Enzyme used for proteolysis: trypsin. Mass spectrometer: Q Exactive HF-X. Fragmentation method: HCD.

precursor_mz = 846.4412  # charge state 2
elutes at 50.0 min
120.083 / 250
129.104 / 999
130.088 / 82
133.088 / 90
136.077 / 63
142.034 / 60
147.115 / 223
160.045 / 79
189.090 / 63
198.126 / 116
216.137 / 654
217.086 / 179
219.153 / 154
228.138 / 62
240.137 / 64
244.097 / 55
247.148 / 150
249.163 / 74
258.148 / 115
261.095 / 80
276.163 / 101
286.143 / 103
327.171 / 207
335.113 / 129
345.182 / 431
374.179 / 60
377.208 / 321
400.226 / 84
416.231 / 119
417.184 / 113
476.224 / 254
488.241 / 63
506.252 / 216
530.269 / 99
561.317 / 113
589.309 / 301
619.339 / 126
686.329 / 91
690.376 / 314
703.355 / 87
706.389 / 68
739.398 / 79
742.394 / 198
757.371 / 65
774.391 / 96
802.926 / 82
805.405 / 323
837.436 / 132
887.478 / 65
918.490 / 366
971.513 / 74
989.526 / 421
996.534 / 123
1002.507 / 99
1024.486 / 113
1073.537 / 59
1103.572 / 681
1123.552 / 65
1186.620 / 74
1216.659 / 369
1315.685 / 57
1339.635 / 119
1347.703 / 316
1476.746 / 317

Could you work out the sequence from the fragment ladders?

Neutral precursor mass: 1690.868 Da, from m/z 846.4412 at charge 2+.

With water plus a proton (19.018) as the starting point, the y ladder from the C-terminus reads:
y1 147.115: +128.097 = K
y2 276.163: +129.048 = E
y3 377.208: +101.045 = T
y4 506.252: +129.044 = E
y5 619.339: +113.087 = L/I
y6 690.376: +71.037 = A
y7 805.405: +115.029 = D
y8 918.490: +113.085 = L/I
y9 989.526: +71.036 = A
y10 1103.572: +114.046 = N
y11 1216.659: +113.087 = L/I
y12 1347.703: +131.044 = M
y13 1476.746: +129.043 = E
Gap between the last y ion and the whole peptide (MH+): 215.13 = maybe K + S; order not shown

For the b series, read from the N-terminus and start from a proton (1.007):
b2 216.137: +215.130 = maybe K + S; order not shown
b3 345.182: +129.045 = E
b4 476.224: +131.042 = M
b5 589.309: +113.085 = L/I
b6 703.355: +114.046 = N
b7 774.391: +71.036 = A
b8 887.478: +113.087 = L/I
b9 1002.507: +115.029 = D
b10 1073.537: +71.030 = A
b11 1186.620: +113.083 = L/I

From these steps alone: [gap 215.130]EMLNALDALETEK. L stands for leucine or isoleucine, which have the same mass.

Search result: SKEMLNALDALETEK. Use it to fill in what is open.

SK weighs 215.127, for the gap of 215.130.
Its calculated mass is 1690.845 Da, and the precursor gives 1690.868.

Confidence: confident
Assigned peaks:
  147.115 y1
  276.163 y2
  377.208 y3
  506.252 y4
  619.339 y5
  690.376 y6
  805.405 y7
  918.490 y8
  989.526 y9
  1103.572 y10
  1216.659 y11
  1347.703 y12
  1476.746 y13
  802.926 y14++
  216.137 b2
  345.182 b3
  476.224 b4
  589.309 b5
  703.355 b6
  774.391 b7
  887.478 b8
  1002.507 b9
  1073.537 b10
  1186.620 b11
  1315.685 b12
  129.104 y1-H2O
  130.088 y1-NH3
  258.148 y2-H2O
  488.241 y4-H2O
  971.513 y9-H2O
  198.126 b2-H2O
  327.171 b3-H2O
  686.329 b6-NH3
  757.371 b7-NH3
  561.317 a5
  837.436 prec-H2O++
  228.138 internal-LN
  261.095 internal-EM
  374.179 internal-EML